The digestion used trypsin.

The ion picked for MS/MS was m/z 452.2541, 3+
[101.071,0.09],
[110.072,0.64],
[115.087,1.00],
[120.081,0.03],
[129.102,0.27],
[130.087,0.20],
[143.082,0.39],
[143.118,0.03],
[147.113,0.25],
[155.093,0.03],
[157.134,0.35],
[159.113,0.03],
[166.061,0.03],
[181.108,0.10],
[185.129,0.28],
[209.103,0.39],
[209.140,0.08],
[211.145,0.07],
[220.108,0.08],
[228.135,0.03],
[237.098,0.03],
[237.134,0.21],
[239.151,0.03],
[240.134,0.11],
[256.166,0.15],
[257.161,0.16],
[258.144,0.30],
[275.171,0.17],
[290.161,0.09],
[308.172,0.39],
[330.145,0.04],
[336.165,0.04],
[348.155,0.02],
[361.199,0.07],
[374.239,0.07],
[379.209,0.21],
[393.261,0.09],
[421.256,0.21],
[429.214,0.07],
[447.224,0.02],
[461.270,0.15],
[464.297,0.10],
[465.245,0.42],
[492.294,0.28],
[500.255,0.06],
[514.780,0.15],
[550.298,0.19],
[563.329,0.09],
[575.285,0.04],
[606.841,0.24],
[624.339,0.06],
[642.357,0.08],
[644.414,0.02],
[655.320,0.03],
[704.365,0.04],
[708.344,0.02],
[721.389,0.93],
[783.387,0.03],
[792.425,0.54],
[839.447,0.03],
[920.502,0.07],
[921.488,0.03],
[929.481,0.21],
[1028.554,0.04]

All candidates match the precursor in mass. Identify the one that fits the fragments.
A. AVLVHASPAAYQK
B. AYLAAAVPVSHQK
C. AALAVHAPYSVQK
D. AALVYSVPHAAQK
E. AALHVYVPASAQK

Candidate C. The matched b and y ions number 3 for A, 3 for B, 18 for C, 7 for D and 8 for E.

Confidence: secure
Fragment annotation: 147.113 (y1), 275.171 (y2), 374.239 (y3), 461.270 (y4), 624.339 (y5), 721.389 (y6), 361.199 (y6^2), 792.425 (y7), 929.481 (y8), 465.245 (y8^2), 1028.554 (y9), 514.780 (y9^2), 550.298 (y10^2), 606.841 (y11^2), 642.357 (y12^2), 143.082 (b2), 256.166 (b3), 563.329 (b6), 129.102 (y1-H2O), 130.087 (y1-NH3), 257.161 (y2-H2O), 258.144 (y2-NH3), 704.365 (y6-NH3), 115.087 (a2), 157.134 (AL-CO internal), 181.108 (HA-CO internal), 185.129 (AL internal), 209.103 (HA internal), 209.140 (VH-CO internal), 228.135 (VQ internal), 237.134 (VH internal), 308.172 (AVH internal), 330.145 (PYS-H2O internal), 348.155 (PYS internal), 379.209 (AVHA internal), 421.256 (LAVH internal), 447.224 (PYSV internal), 575.285 (PYSVQ internal), 101.071 (Imm-Q), 110.072 (Imm-H)